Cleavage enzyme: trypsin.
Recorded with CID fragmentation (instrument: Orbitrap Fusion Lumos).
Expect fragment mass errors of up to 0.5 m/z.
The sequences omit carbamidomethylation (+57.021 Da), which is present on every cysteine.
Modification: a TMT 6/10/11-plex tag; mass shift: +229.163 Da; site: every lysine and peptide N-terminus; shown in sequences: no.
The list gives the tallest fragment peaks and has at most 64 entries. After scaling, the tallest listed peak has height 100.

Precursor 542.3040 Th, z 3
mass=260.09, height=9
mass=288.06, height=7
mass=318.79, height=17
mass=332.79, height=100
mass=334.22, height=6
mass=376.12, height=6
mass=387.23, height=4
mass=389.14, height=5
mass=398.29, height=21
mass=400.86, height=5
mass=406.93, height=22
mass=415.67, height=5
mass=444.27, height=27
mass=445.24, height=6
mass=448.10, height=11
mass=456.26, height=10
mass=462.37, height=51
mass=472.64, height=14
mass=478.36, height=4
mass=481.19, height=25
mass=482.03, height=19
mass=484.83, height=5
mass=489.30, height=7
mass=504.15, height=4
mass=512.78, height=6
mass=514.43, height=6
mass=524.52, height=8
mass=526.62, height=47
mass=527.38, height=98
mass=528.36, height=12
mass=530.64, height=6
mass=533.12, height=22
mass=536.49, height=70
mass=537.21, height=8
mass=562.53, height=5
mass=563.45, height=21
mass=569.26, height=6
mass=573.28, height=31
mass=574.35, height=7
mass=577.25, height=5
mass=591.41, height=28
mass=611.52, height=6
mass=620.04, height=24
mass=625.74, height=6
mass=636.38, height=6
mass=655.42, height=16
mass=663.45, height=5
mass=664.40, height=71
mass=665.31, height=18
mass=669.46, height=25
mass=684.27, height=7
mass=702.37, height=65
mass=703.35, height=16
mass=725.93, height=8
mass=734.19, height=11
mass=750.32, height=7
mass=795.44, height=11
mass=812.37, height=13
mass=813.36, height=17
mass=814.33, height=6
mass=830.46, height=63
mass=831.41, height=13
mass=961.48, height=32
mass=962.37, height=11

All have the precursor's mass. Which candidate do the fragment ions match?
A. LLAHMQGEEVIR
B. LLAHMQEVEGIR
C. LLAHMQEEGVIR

Select C (LLAHMQEEGVIR). Counting the matched b and y ions gives 17 for A, 17 for B and 21 for C.

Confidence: secure
Peak annotations:
387.23  y3 +VIR
444.27  y4 +G
573.28  y5 +E
702.37  y6 +E
830.46  y7 +Q
415.67  y7(2+)
961.48  y8 +M
481.19  y8(2+)
456.26  b2 +LL
527.38  b3 +A
664.40  b4 +H
332.79  b4(2+)
795.44  b5 +M
398.29  b5(2+)
462.37  b6(2+) +Q
526.62  b7(2+) +E
591.41  b8(2+) +E
620.04  b9(2+) +G
669.46  b10(2+) +V
725.93  b11(2+) +I
812.37  y7-18
813.36  y7-17
406.93  y7-18(2+)
536.49  precursor-18(3+)
445.24  y4 isotope
528.36  b3 isotope
574.35  y5 isotope
665.31  b4 isotope
703.35  y6 isotope
814.33  y7-17 isotope
831.41  y7 isotope
962.37  y8 isotope